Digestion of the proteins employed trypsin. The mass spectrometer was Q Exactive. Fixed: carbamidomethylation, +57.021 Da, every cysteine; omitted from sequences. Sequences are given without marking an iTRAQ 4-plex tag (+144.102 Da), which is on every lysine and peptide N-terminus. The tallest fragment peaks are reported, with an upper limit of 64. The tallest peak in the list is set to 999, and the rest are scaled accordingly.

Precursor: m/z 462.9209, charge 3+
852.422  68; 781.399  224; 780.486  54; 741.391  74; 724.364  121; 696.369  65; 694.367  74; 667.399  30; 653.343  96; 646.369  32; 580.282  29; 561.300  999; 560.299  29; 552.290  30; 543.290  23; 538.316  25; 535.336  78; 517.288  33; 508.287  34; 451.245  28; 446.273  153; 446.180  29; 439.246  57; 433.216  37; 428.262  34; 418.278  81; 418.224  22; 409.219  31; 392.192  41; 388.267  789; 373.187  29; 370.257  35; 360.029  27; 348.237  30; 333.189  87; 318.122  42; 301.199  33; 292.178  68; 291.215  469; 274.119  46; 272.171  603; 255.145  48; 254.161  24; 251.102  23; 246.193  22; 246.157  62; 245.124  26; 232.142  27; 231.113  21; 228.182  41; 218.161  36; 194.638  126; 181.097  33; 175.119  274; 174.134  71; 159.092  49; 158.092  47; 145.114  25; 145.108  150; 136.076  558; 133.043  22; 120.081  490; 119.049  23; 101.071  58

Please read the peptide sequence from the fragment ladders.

Since the precursor at m/z 462.9209 has charge 3+, its neutral mass is 1385.741 Da.

y series (read from the C-terminus; start 19.018, water plus a proton):
y1 291.215: +272.197 = K(+144.10)
y2 388.267: +97.052 = P
y3 535.336: +147.069 = F
Interval from the last y ion to the full peptide (MH+): 851.41 = a gap (residues unknown)

b ions: N-terminus first, starting mass one proton (1.007):
b1 246.157: +245.150 = T with the terminal +144.10
b2 333.189: +87.032 = S
b3 446.273: +113.084 = L/I
b4 561.300: +115.027 = D
b5 724.364: +163.064 = Y
b6 852.422: +128.058 = Q
Going from the last b ion to the whole peptide (MH+ minus water): 516.32 = a gap (residues unknown)

The matching peptide is TSLDYQFPK; 1385.743 Da is its calculated mass. Telling L from I takes more than these masses.

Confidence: near certain
Assigned peaks: y1 = 291.215 | y2 = 388.267 | y2 2+ = 194.638 | y3 = 535.336 | b1 = 246.157 | b2 = 333.189 | b3 = 446.273 | b4 = 561.300 | b5 = 724.364 | b6 = 852.422 | y2-H2O = 370.257 | y4-NH3 = 646.369 | b3-H2O = 428.262 | b4-H2O = 543.290 | a1 = 218.161 | a3 = 418.278 | a5 = 696.369 | int. QFP = 373.187 | immonium Q = 101.071 | immonium F = 120.081 | immonium Y = 136.076 | cleaved tag = 145.108